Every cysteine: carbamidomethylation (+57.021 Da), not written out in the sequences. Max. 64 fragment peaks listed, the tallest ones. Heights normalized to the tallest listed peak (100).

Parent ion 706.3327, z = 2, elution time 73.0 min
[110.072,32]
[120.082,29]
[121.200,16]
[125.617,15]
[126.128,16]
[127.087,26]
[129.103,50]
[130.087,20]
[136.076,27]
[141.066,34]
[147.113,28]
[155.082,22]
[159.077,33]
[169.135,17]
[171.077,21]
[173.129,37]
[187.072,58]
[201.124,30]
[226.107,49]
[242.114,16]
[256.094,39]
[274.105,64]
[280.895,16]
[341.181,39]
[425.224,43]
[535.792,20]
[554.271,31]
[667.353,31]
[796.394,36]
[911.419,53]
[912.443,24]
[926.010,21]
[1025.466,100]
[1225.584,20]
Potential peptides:
#1 ADSLNDELEFMK - 0.90
Modifications: none
Molecular formula: C60H94N14O23S
Calculated monoisotopic mass: 1410.6337 Da
Explained intensity: 63%
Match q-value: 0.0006
Stretches of unproven order: A1-D2, F10-M11
Peaks accounted for:
imm(F): 120.08
y1-H2O: 129.10
y1-NH3: 130.09
y1: 147.11
a2: 159.08
internal-SL-CO: 173.13
b2: 187.07
internal-SL: 201.12
b3-H2O: 256.09
b3: 274.11
y3: 425.22
y4: 554.27
y5: 667.35
y6: 796.39
y7: 911.42
y8: 1025.47
y10: 1225.58

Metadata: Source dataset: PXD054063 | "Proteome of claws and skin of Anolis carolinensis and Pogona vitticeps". Species listed for the study: Anolis carolinensis and Pogona vitticeps. The study tests whether genes linked to claws (hair keratin homologs and epidermal differentiation complex genes EDYM1 and EDCCs) are expressed as proteins in lizard claws. Claws or claw-bearing toes and skin of the green anole and bearded dragon were compared by shotgun proteomics. The sample: material: back skin. Protein cleavage by trypsin. Instrument: Orbitrap Exploris 480; fragmentation: HCD.